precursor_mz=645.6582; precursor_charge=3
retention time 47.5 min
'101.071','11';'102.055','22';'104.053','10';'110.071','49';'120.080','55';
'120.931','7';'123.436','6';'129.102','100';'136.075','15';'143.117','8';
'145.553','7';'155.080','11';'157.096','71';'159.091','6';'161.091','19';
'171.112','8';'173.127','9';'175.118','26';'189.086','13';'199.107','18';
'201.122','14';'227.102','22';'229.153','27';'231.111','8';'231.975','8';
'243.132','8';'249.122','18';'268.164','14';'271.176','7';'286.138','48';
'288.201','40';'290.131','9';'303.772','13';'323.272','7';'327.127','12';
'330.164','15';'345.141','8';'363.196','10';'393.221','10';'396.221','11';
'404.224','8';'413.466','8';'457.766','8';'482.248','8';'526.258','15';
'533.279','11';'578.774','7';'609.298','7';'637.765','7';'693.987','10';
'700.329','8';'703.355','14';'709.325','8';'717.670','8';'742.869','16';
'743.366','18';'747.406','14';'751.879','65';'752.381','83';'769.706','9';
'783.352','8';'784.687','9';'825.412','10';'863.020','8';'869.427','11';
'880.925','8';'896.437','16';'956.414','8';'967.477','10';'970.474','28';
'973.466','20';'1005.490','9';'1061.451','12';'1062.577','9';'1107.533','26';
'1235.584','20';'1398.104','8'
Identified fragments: {"y1": 175.118, "y3": 363.196, "y4": 526.258, "y7": 869.427, "y8": 970.474, "y9": 1107.533, "y10": 1235.584, "y12^2": 703.355, "y13^2": 751.879, "y14^2": 825.412, "b2": 157.096, "b3": 286.138, "b16^2": 880.925, "y10-18^2": 609.298, "y13-18^2": 742.869, "y13-17^2": 743.366, "a2": 129.102, "internal GI-28": 143.117, "internal PG": 155.080, "internal TS-28": 161.091, "internal GI": 171.112, "internal TS": 189.086, "internal EI": 243.132, "internal PGI": 268.164, "internal PGIQ": 396.221, "internal PGIQH": 533.279, "immonium Q": 101.071, "immonium E": 102.055, "immonium H": 110.071, "immonium F": 120.080, "immonium Y": 136.075, "y13^2 M+1": 752.381}
Leading candidate: GVEFPGIQHTTEIYTSR [almost certain]
Monoisotopic mass: 1933.9534 Da; Precursor error: -0.3 ppm; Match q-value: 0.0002; Protein match: Uncharacterized methyltransferase-like C25B8.10 isoform X1 (LOC116290376, A0A6P8H9Y5); Position in protein: 278-294; Order not fixed by the main ion series: G1-V2, G6-I7, T11-I13, T15-S16

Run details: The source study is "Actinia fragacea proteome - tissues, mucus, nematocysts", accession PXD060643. The sample originates from Actinia fragacea. Recorded for this sample: extract: SDT buffer protein extract, trypsin digest. The protease used was trypsin. Tandem mass spectra were obtained on Q Exactive HF.